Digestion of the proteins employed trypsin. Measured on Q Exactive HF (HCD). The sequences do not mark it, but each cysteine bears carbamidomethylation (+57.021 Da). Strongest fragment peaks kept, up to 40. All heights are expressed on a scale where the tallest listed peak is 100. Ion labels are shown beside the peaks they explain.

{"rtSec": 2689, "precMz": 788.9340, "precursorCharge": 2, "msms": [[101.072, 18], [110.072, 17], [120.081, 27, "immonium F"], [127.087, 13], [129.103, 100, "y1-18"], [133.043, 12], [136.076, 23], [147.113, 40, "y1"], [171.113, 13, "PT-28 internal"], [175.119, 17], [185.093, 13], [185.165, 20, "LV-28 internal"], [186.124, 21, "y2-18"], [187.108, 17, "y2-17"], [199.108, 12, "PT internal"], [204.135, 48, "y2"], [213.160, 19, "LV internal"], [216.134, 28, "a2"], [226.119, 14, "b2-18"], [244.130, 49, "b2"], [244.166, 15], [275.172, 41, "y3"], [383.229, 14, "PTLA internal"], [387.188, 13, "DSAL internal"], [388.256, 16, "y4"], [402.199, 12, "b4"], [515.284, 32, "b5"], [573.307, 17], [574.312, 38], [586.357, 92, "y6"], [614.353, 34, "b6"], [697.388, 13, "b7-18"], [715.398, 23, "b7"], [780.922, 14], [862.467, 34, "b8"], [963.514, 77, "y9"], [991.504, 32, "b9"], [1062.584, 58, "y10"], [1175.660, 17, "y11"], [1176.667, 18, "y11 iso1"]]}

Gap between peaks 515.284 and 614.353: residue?
The residue mass of valine (V) is 99.068, which matches the gap of 99.069.

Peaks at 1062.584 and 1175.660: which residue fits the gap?
gap=113.076; residue=leucine or isoleucine (L/I); residue mass=113.084

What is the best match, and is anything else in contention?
{"KDSALVTFEPTLAGK": "99%"}

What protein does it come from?
Ectonucleoside triphosphate diphosphohydrolase 1-like (LOC116307079, A0A6P8IZV8, Actinia tenebrosa), residues 201 to 215; number of other genes with the same peptide: 1.

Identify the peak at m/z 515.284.
The ion b5 accounts for m/z 515.284: the first 5 residues (KDSAL), charge 1+.